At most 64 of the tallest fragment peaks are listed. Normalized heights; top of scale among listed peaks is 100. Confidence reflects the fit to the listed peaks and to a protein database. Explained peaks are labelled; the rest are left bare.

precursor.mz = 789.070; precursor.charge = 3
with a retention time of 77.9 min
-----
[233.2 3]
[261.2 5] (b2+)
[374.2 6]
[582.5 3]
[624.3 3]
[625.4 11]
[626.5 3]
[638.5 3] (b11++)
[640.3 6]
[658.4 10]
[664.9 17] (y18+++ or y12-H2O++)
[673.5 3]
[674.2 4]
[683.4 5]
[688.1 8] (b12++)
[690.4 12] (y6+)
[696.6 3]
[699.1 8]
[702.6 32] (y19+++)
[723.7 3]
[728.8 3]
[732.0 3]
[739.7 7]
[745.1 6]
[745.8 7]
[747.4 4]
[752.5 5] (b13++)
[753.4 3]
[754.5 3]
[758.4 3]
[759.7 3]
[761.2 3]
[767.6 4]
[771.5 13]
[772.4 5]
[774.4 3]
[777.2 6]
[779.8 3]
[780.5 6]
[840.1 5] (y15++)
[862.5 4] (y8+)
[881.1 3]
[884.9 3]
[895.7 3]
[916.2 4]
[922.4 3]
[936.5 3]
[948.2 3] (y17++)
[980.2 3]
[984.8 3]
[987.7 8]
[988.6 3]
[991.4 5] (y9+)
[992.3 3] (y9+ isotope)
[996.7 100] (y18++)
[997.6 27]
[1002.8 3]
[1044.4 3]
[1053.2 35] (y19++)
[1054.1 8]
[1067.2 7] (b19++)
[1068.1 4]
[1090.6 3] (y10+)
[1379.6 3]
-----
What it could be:
#1 FILPSEGKM(ox)QQVEN(deam)GLSEKTL (very strong, 98%)
PTMs: oxidation on M9 and deamidation on N14 | Matched intensity: 51% | Backbone bonds with an ion: 9 of 20 | Protein: Plasma serine protease inhibitor (SERPINA5, P05154) | Protein positions: 267-287 | Organism: Homo sapiens | Precursor neutral mass: 2364.188 Da | Residues whose order the peaks leave open: F1-I2, S5-E6, G7-Q11, N14-G15, L16-K19, T20-L21

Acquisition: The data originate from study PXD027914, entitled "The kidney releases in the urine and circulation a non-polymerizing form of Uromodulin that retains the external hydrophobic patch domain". The biological source of the sample is Homo sapiens. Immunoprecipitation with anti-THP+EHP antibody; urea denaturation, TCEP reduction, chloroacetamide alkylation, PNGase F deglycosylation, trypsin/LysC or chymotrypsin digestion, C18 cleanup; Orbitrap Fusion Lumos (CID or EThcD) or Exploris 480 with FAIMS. The sample: method: Orbitrap Fusion Lumos, chymotrypsin digest, CID. Proteins were digested with chymotrypsin. Dissociation method: CID. The fragment scans are low resolution (about ±0.5 m/z).